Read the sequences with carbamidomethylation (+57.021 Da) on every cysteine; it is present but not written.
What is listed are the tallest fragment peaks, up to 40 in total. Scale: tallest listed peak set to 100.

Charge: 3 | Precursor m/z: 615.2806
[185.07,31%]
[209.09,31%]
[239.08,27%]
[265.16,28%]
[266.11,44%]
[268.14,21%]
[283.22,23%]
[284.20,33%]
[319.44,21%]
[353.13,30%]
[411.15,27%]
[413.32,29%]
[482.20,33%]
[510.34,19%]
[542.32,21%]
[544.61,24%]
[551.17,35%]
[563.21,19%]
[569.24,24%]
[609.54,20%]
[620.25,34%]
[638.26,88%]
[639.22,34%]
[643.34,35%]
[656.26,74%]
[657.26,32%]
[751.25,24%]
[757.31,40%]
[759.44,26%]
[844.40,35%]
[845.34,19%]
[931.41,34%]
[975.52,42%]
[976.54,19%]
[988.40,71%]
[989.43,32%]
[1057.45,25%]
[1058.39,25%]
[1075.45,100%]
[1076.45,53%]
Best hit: HASDASSISGSSNTEEVR(+10) (0.99)
Elemental formula: C65[13C]6H116N20[15N]4O33; Monoisotopic mass: 1842.8219 Da; Precursor error: -1.1 ppm; Matched intensity: 75%; Bond coverage: 15 of 17; Measured neutral mass: 1842.820 Da; Residues whose order the peaks leave open: H1-A2, S3-D4
Interpreted peaks:
1075.45 → y10
638.26 → y12^2 or b7-18
656.26 → b7
988.40 → y9
1076.45 → y10+i
266.11 → y2-18
757.31 → y6
643.34 → y5
844.40 → y7
551.17 → b6-18
931.41 → y8
482.20 → b5
284.20 → y2
657.26 → b7+i
989.43 → y9+i
209.09 → b2
185.07 → y1
413.32 → y3
411.15 → b4
1057.45 → y10-18
751.25 → b8-18
569.24 → b6
544.61 → b12^2
542.32 → y4
268.14 → a3
609.54 → precursor-18^3
845.34 → y7+i

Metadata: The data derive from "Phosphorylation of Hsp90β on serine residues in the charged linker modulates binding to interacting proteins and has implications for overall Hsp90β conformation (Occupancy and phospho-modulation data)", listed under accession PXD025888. Taxon: Homo sapiens. Source instrument: Orbitrap Fusion. Fragment m/z values are accurate only to about 0.5.